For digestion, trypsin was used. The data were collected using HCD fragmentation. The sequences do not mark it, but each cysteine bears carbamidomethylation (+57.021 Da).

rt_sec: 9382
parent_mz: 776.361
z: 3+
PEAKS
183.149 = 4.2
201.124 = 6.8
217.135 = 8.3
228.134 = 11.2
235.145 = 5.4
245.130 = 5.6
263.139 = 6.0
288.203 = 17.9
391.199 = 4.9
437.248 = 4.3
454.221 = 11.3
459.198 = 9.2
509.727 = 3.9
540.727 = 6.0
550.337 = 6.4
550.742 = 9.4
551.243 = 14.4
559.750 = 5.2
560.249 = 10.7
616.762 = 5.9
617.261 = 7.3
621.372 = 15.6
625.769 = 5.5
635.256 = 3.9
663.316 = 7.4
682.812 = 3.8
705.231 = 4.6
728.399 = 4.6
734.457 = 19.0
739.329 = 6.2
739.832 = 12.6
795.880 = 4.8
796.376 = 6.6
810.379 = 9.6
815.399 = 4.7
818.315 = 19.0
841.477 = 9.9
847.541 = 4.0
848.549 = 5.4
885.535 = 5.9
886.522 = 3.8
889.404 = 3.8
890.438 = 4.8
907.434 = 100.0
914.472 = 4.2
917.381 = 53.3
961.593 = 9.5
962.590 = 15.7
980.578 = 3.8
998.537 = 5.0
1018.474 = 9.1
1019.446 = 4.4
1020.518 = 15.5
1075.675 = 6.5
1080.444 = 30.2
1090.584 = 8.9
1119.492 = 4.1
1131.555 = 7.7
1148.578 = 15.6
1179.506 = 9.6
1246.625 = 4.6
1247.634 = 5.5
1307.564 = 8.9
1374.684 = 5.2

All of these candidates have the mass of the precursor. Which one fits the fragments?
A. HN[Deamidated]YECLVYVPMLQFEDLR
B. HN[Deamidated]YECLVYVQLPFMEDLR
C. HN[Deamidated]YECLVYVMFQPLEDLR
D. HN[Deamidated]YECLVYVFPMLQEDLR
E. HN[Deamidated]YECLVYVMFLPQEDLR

B, peptide HN[Deamidated]YECLVYVQLPFMEDLR. Matched b and y ions stand at 10 for A, 16 for B, 10 for C, 10 for D and 10 for E.

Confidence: fairly confident, 90%
Peak labels:
- y2 +LR, 288.203
- y5 +MED, 663.316
- y6 +F, 810.379
- y7 +P, 907.434
- y7++, 454.221
- y8 +L, 1020.518
- y9 +Q, 1148.578
- y10 +V, 1247.634
- b5, 705.231
- b6 +L, 818.315
- b7 +V, 917.381
- b7++, 459.198
- b8 +Y, 1080.444
- b8++, 540.727
- b9 +V, 1179.506
- b10 +Q, 1307.564
- y9-NH3, 1131.555
- b14-H2O++, 889.404
- PF-CO internal, 217.135
- VQ internal, 228.134
- VY-CO internal, 235.145
- PF internal, 245.130
- VY internal, 263.139
- YVQ internal, 391.199